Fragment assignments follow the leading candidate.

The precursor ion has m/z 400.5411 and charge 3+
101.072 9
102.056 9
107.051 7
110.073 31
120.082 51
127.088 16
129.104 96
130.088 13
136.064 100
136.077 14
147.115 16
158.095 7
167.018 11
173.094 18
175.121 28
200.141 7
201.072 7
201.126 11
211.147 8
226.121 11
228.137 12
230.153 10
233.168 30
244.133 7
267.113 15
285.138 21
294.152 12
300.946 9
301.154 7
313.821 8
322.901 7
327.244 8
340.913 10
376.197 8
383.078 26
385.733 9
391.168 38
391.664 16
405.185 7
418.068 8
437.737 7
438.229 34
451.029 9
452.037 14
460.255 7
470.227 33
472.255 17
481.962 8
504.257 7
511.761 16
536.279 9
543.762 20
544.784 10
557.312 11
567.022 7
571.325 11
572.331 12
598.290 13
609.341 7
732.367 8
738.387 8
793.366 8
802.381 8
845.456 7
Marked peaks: 102.056 = immonium E, 110.073 = immonium H, 120.082 = immonium F, 129.104 = y(1)-H2O, 130.088 = y(1)-NH3, 147.115 = y(1), 230.153 = y(2)-CH4SO, 233.168 = a(2), 294.152 = y(2), 313.821 = y(7)^3, 405.185 = y(3)-H2O, 438.229 = y(7)-CH4SO^2, 470.227 = y(7)^2, 511.761 = y(8)-CH4SO^2, 536.279 = y(4), 543.762 = y(8)^2, 609.341 = y(5)-CH4SO, 738.387 = y(6)-CH4SO, 802.381 = y(6)
Candidates, best first:
1. LFHEHLEM[Oxidation]K (99%)
PTMs: oxidation on M8
Elemental formula: C54H82N14O15S
Precursor error: +17.5 ppm
Matched intensity: 41%
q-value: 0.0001
Organism: Leuconostoc gelidum
Stretches of unproven order: E4-H5, L6-E7

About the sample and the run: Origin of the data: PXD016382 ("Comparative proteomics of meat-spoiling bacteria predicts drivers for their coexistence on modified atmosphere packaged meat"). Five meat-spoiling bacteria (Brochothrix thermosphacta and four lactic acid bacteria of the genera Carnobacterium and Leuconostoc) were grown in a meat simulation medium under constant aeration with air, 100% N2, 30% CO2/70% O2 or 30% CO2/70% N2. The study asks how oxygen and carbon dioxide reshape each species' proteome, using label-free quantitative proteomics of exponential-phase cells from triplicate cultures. Protease for the digest: trypsin. Run on Q Exactive HF-X, fragmented with HCD.